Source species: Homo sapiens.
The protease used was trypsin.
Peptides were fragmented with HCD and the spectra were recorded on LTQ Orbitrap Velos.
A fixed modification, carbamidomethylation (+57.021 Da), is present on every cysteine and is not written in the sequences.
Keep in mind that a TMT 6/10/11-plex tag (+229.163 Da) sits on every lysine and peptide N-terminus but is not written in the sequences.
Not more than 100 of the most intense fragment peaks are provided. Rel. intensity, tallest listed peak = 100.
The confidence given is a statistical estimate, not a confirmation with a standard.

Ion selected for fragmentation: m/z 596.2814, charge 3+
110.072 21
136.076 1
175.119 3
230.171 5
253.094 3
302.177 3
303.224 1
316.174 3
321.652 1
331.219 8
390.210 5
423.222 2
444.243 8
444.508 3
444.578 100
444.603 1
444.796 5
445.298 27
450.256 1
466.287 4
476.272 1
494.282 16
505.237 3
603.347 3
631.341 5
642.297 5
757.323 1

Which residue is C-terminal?
Arginine, R.

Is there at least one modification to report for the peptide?
Nope.

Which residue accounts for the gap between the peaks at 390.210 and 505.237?
A residue mass of 115.027, that of aspartate (D), matches the observed gap of 115.027.

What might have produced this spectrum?
TYHVDANDHDQSR (99%)

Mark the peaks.
m/z 110.07: imm H
m/z 136.08: imm Y
m/z 175.12: y1
m/z 230.17: cleaved tag
m/z 303.22: a1
m/z 316.17: b3++
m/z 321.65: y5++
m/z 331.22: b1
m/z 390.21: y3
m/z 423.22: b5++
m/z 466.29: a2
m/z 476.27: b2-H2O
m/z 494.28: b2
m/z 505.24: y4
m/z 603.35: a3
m/z 631.34: b3
m/z 642.30: y5
m/z 757.32: y6

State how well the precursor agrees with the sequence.
theoretical_mz=596.2817; error=-0.5 ppm.

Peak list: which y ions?
y1, y3, y4, y5 and y6.

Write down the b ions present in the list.
b1, b2, b3 and b5.